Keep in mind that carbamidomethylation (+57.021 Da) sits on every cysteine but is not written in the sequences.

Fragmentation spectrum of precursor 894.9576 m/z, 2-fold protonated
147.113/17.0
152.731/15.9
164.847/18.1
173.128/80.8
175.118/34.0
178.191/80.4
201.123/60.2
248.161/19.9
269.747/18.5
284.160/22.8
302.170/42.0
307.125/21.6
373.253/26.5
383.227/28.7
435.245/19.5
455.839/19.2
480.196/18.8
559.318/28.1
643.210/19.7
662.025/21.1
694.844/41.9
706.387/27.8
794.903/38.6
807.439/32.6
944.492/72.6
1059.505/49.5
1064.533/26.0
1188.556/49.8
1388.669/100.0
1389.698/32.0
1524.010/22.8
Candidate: TVTVSLEDHTFADVVR (firm)
Modifications: none
Chemical formula: C78H125N21O27
Monoisotopic mass: 1787.9054 Da
Error: -2.6 ppm
Matched intensity: 66%
Bond coverage: 11 of 15
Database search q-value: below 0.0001
Source protein: Protein O-linked-mannose beta-1,4-N-acetylglucosaminyltransferase 2 (POMGNT2, Q8NAT1)
Protein positions: 318-333
Organism: Homo sapiens
Residues the ladder does not order: T1-V2, S5-L6, A12-D13
Identified fragments: [(173.128, "a2"), (175.118, "y1"), (201.123, "b2"), (284.160, "b3-H2O"), (302.170, "b3"), (373.253, "y3"), (383.227, "b4-H2O"), (559.318, "y5"), (694.844, "y12^2"), (706.387, "y6"), (794.903, "y14^2"), (807.439, "y7"), (944.492, "y8"), (1059.505, "y9"), (1188.556, "y10"), (1388.669, "y12")]

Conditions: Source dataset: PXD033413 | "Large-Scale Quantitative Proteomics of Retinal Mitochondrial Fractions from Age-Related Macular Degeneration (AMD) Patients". The sample material stems from Homo sapiens. Experimental condition: material: retinal pigment epithelium, organelle-enriched fraction; clinical group: no AMD (Minnesota Grading System stage 1). The sample was digested using trypsin. Analysis was carried out on Orbitrap Fusion Lumos.